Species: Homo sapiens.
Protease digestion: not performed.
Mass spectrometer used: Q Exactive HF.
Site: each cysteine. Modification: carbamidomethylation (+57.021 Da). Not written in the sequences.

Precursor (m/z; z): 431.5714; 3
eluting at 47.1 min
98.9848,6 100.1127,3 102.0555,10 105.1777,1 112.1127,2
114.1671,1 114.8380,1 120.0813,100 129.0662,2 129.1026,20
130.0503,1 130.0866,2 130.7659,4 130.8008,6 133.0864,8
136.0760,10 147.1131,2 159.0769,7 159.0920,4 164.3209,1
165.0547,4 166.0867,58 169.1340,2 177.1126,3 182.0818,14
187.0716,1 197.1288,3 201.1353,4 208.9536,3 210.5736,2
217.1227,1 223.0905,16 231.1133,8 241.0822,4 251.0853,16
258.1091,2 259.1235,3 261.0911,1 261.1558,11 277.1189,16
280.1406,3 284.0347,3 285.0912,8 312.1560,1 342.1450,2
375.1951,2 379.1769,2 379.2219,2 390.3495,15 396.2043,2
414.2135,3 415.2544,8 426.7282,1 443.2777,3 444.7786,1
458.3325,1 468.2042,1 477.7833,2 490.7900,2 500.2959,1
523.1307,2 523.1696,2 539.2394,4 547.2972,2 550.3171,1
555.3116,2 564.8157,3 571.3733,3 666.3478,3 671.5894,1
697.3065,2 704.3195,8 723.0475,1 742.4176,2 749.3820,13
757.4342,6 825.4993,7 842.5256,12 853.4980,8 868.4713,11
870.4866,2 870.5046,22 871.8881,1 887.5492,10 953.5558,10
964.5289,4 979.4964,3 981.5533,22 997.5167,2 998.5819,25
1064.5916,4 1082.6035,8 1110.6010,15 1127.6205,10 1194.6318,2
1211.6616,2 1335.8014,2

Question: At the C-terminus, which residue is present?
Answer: Phenylalanine, i.e. F.

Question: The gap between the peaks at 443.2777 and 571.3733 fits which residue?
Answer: The gap amounts to 128.0956; the matching residue is lysine (K) at residue mass 128.0950.

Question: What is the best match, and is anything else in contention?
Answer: {"KKWKGEIQEF": "secure"}

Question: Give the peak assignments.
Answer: {"102.0555": "imm. E", "120.0813": "imm. F", "129.1026": "b2^2", "159.0769": "int. GE-CO", "159.0920": "imm. W", "166.0867": "y1", "187.0716": "int. GE", "258.1091": "int. QE", "277.1189": "y2-H2O", "379.2219": "b6^2", "443.2777": "b3", "490.7900": "b8-H2O^2", "500.2959": "int. KWKG", "555.3116": "b9-H2O^2", "571.3733": "b4", "757.4342": "b6", "853.4980": "b7-NH3", "981.5533": "b8-NH3", "998.5819": "b8", "1110.6010": "b9-NH3", "1127.6205": "b9"}